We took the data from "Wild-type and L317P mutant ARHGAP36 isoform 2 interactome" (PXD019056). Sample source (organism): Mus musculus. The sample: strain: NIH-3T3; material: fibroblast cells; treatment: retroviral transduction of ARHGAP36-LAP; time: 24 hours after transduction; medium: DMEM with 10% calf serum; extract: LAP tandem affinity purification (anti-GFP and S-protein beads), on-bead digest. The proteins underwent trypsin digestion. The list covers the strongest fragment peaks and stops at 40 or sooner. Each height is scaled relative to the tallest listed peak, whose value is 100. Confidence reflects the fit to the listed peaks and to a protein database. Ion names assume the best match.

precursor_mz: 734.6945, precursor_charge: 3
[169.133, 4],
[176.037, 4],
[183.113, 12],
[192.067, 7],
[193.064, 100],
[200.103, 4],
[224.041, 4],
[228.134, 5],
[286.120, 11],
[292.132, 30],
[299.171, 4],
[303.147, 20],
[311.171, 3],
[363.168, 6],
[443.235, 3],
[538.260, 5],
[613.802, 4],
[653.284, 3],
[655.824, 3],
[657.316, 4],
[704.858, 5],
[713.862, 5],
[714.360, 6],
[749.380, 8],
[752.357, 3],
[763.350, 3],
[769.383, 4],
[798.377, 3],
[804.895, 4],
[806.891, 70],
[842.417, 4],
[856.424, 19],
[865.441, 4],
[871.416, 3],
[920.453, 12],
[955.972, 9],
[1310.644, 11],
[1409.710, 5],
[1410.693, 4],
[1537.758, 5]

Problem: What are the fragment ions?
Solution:
193.064: y1 +C[+71.0371]
292.132: y2 +V
363.168: y3 +A
303.147: b2 +C[+71.0371]K
714.360: b6
613.802: b10(2+)
657.316: b11(2+) +S
713.862: b12(2+) +L
749.380: b13(2+) +A
806.891: b14(2+) +D
856.424: b15(2+) +V
920.453: b16(2+) +Q
955.972: b17(2+) +A
286.120: b2-17
704.858: b12-18(2+)
798.377: b14-17(2+)
200.103: int. QA
228.134: int. VQ
299.171: int. VQA
311.171: int. PVN

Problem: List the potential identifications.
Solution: C[+71.0371]KPVNTFVHESLADVQAVC[+71.0371]
Assignment confidence: confident, 99%

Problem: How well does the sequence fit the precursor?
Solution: The computed m/z is 734.6942; the error is therefore +0.3 ppm.